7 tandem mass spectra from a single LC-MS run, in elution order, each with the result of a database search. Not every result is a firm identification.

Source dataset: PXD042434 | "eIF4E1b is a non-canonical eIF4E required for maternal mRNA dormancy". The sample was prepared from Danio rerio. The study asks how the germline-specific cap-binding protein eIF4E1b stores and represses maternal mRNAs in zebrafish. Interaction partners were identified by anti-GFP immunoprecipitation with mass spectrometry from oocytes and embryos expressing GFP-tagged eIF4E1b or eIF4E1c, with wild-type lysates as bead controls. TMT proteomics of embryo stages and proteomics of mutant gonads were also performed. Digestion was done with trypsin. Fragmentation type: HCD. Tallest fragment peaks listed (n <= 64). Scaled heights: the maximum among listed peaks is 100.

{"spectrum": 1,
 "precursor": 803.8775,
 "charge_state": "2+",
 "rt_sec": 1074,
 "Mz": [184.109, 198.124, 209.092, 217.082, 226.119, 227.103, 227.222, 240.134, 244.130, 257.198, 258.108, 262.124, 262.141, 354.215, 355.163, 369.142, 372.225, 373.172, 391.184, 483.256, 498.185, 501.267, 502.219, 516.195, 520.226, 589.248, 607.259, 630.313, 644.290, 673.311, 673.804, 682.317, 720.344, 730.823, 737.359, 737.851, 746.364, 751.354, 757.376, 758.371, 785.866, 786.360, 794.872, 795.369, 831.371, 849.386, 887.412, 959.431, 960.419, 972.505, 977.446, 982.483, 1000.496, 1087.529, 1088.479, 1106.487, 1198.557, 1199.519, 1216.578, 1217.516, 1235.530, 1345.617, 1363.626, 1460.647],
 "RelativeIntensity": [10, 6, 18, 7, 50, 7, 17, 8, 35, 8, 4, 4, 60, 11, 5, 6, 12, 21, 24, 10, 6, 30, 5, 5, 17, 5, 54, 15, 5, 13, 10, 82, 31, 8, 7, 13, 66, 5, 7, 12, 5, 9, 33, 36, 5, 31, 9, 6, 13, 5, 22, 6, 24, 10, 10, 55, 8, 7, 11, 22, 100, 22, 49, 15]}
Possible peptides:
  DKKEEQELSEEDK | high, 99%
Peak assignments: 217.082 int SE, 226.119 b2-H2O, 227.103 b2-NH3, 244.130 b2, 257.198 int KK, 258.108 int EQ, 262.141 y2, 354.215 b3-H2O, 372.225 b3, 373.172 y3-H2O, 391.184 y3, 483.256 b4-H2O, 501.267 b4, 502.219 y4-H2O, 516.195 int EEQE, 520.226 y4, 589.248 y5-H2O, 607.259 y5, 630.313 b5, 673.311 b11^2, 673.804 y11-NH3^2, 682.317 y11^2, 720.344 y6, 730.823 b12^2, 737.359 y12-H2O^2, 737.851 y12-NH3^2, 746.364 y12^2, 758.371 b6, 794.872 precursor-H2O^2, 795.369 precursor-NH3^2, 831.371 y7-H2O, 849.386 y7, 887.412 b7, 959.431 y8-H2O, 960.419 y8-NH3, 972.505 a8, 977.446 y8, 982.483 b8-H2O, 1000.496 b8, 1087.529 b9, 1088.479 y9-H2O, 1106.487 y9, 1198.557 b10-H2O, 1216.578 b10, 1217.516 y10-H2O, 1235.530 y10, 1345.617 b11, 1363.626 y11, 1460.647 b12

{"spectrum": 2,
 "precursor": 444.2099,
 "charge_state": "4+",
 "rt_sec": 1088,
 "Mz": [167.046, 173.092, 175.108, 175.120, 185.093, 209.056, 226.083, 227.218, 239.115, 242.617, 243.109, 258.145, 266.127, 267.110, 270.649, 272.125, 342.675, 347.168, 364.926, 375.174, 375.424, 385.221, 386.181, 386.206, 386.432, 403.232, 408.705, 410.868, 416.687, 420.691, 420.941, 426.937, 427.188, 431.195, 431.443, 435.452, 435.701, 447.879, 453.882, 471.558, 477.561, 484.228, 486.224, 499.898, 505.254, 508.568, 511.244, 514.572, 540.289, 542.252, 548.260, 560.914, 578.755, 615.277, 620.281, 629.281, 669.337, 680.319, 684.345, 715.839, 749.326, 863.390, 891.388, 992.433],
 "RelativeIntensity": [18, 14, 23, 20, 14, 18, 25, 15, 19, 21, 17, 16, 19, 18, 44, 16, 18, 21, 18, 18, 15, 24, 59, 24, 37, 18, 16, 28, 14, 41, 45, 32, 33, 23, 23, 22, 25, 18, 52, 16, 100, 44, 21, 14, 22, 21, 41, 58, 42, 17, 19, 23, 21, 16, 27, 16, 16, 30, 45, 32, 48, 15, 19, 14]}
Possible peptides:
  NQTAEREEFEHQQK | high, 99%
Peak assignments: 226.083 b2-NH3, 243.109 b2, 258.145 y2-NH3, 270.649 y4^2, 385.221 y3-H2O, 386.206 y3-NH3, 403.232 y3, 408.705 y6^2, 410.868 y9^3, 453.882 y10^3, 477.561 y11^3, 511.244 y12^3, 540.289 y4, 669.337 y5, 680.319 y10^2, 715.839 y11^2

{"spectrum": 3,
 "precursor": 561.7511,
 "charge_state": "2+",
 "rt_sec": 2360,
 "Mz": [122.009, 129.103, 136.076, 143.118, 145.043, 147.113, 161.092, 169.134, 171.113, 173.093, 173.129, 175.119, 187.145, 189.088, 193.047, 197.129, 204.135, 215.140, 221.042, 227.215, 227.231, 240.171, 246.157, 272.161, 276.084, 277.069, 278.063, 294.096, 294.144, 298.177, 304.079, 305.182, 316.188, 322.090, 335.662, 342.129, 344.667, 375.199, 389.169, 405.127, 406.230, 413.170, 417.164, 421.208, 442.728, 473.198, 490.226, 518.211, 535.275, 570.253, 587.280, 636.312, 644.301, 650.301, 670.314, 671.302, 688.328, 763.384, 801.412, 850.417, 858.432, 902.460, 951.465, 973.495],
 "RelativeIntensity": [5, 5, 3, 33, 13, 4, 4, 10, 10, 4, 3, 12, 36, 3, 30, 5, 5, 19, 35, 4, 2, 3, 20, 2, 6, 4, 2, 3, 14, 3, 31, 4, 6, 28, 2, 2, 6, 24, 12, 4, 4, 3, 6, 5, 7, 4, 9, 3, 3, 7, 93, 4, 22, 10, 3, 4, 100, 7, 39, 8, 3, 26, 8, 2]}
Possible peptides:
  C[+45.9877]ATITPDEAR | fairly high, 90%
Peak assignments: 122.009 a1, 173.093 int AT, 175.119 y1, 187.145 int TI-CO, 193.047 a2, 197.129 int TI-H2O, 215.140 int TI, 221.042 b2, 246.157 y2, 294.096 a3, 294.144 y5^2, 298.177 int TIT-H2O, 304.079 b3-H2O, 316.188 int TIT, 322.090 b3, 335.662 y6-H2O^2, 342.129 int PDE, 344.667 y6^2, 375.199 y3, 413.170 int PDEA, 417.164 b4-H2O, 442.728 y8-H2O^2, 473.198 y4-NH3, 490.226 y4, 518.211 b5-H2O, 570.253 y5-NH3, 587.280 y5, 670.314 y6-H2O, 671.302 y6-NH3, 688.328 y6, 801.412 y7, 902.460 y8, 973.495 y9

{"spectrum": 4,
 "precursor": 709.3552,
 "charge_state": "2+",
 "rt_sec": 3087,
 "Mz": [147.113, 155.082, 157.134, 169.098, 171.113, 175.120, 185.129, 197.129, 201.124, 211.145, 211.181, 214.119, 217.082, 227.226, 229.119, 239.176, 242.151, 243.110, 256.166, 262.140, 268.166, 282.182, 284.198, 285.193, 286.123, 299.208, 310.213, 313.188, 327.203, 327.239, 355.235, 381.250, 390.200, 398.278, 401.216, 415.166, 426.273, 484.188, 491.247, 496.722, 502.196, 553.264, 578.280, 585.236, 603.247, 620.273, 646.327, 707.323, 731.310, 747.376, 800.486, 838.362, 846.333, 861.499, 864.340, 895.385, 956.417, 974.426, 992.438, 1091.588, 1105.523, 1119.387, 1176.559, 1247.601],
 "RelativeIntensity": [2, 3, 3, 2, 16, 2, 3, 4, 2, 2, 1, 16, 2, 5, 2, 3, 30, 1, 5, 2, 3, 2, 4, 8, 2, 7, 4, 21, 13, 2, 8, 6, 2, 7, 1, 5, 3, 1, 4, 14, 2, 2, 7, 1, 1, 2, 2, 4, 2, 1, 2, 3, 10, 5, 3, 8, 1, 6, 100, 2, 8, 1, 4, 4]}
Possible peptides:
  VAAALPGMESTQDK | high, 99%
Peak assignments: 147.113 y1, 155.082 int PG, 157.134 int AL-CO, 171.113 b2, 185.129 int AL, 211.145 int LP, 214.119 int AAA, 217.082 int ES, 242.151 b3, 256.166 int AAL, 262.140 y2, 268.166 int LPG, 282.182 int ALP, 285.193 a4, 286.123 int PGM, 313.188 b4, 327.203 int AAAL, 390.200 y3, 398.278 a5, 415.166 int PGME, 426.273 b5, 491.247 y4, 496.722 y9^2, 502.196 int PGMES, 553.264 y10^2, 578.280 y5, 603.247 int PGMEST, 707.323 y6, 838.362 y7, 895.385 y8, 974.426 y9-H2O, 992.438 y9, 1105.523 y10, 1176.559 y11, 1247.601 y12

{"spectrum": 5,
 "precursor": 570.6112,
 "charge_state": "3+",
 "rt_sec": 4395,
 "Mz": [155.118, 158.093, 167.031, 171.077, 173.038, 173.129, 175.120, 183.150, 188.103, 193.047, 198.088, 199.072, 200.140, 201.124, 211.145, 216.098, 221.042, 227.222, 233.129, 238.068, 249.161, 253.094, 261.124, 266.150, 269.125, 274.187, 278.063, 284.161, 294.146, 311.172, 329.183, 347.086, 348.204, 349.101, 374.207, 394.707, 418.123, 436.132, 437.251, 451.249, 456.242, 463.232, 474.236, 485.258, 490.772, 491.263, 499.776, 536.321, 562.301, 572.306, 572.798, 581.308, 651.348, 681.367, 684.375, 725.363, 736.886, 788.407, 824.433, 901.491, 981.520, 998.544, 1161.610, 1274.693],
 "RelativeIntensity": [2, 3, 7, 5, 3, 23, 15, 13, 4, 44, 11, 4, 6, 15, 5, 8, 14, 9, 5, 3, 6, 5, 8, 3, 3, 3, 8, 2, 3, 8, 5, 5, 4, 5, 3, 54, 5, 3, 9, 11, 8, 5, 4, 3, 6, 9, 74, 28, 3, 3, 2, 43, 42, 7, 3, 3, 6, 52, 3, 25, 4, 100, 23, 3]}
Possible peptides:
  AC[+45.9877]QSIYPLHDVYVR | fairly high, 90%
Peak assignments: 158.093 y1-NH3, 173.129 int SI-CO, 175.120 y1, 183.150 int PL-CO, 188.103 int QS-CO, 193.047 a2, 198.088 int QS-H2O, 201.124 int SI, 211.145 int PL, 216.098 int QS, 221.042 b2, 233.129 int YP-CO, 253.094 int HD, 261.124 int YP, 274.187 y2, 278.063 int C[+45.9877]Q, 311.172 int QSI-H2O, 329.183 int QSI, 348.204 int PLH, 349.101 b3, 374.207 int IYP, 394.707 y6^2, 418.123 b4-H2O, 436.132 b4, 437.251 y3, 451.249 y7^2, 463.232 int PLHD, 490.772 y8-H2O^2, 491.263 y8-NH3^2, 499.776 y8^2, 536.321 y4, 562.301 int PLHDV, 572.306 y9-H2O^2, 572.798 y9-NH3^2, 581.308 y9^2, 651.348 y5, 681.367 y11^2, 725.363 int PLHDVY, 736.886 y12-NH3^2, 788.407 y6, 901.491 y7, 981.520 y8-NH3, 998.544 y8, 1161.610 y9, 1274.693 y10

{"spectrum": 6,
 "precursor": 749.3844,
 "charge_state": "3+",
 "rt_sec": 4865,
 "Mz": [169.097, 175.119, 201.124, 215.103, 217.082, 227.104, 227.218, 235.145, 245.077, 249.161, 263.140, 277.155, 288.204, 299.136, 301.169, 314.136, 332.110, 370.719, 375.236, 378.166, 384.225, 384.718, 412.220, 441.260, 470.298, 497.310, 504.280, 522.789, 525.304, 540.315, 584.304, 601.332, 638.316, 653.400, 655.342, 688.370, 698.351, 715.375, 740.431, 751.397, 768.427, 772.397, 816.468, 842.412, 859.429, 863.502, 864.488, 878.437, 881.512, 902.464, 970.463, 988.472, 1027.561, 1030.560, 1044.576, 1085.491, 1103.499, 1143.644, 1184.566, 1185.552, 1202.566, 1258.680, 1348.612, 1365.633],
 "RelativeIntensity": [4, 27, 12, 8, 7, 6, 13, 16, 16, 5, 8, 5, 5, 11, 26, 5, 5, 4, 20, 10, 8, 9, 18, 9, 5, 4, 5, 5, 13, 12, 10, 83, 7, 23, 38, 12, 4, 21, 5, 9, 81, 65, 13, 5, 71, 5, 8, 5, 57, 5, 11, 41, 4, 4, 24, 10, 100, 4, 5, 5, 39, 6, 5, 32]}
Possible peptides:
  DLKPSNILYVDESGNPESLR | low, 50%
  DLKPSNILYVDESGNPESIR | low, 50%
Peak assignments, taking the likeliest candidate: 175.119 y1, 201.124 a2, 215.103 int VD, 217.082 int ES, 227.104 int PE, 235.145 int YV-CO, 245.077 int DE, 249.161 int LY-CO, 263.140 int YV, 277.155 int LY, 288.204 y2, 299.136 int PSN, 301.169 y5^2, 314.136 int PES, 332.110 int DES, 375.236 y3, 378.166 int YVD, 384.718 b7^2, 412.220 int PSNI, 441.260 b8^2, 504.280 y4, 522.789 b9^2, 525.304 int PSNIL, 584.304 y5-NH3, 601.332 y5, 638.316 b6-NH3, 655.342 b6, 688.370 int PSNILY, 698.351 y6-NH3, 715.375 y6, 740.431 a7, 751.397 b7-NH3, 768.427 b7, 772.397 y7, 859.429 y8, 863.502 b8-H2O, 864.488 b8-NH3, 881.512 b8, 970.463 y9-H2O, 988.472 y9, 1044.576 b9, 1085.491 y10-H2O, 1103.499 y10, 1143.644 b10, 1184.566 y11-H2O, 1202.566 y11, 1258.680 b11, 1348.612 y12-NH3, 1365.633 y12

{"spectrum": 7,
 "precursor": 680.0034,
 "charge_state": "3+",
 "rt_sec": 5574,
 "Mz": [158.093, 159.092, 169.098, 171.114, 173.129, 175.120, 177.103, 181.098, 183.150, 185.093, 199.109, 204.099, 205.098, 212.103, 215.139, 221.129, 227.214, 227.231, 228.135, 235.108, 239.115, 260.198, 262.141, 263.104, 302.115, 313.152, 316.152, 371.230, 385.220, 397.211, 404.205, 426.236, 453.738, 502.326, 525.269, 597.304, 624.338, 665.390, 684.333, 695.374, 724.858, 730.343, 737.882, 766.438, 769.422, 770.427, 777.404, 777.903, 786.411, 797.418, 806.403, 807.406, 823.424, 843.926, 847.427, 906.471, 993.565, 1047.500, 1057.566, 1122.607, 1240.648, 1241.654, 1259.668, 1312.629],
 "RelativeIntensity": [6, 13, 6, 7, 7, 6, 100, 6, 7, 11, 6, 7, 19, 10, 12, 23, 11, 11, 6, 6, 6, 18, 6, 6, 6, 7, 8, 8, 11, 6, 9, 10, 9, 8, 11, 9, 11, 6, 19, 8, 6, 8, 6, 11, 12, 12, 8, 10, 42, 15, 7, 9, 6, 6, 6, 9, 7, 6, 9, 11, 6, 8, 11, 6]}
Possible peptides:
  GFFDPNTHENLTYLELK | high, 99%
Peak assignments: 177.103 a2, 205.098 b2, 260.198 y2, 313.152 int PNT, 371.230 y3-H2O, 502.326 y4, 665.390 y5, 737.882 y12^2, 766.438 y6, 777.404 y13-H2O^2, 777.903 y13-NH3^2, 786.411 y13^2, 843.926 y14^2, 993.565 y8, 1122.607 y9, 1241.654 y10-H2O, 1259.668 y10
Likely also present: RLDPDSIPSPIQVIEDDK [z=3] - 262.141 y2, 385.220 b3, 597.304 b5, 684.333 b6, 797.418 b7, 1240.648 y11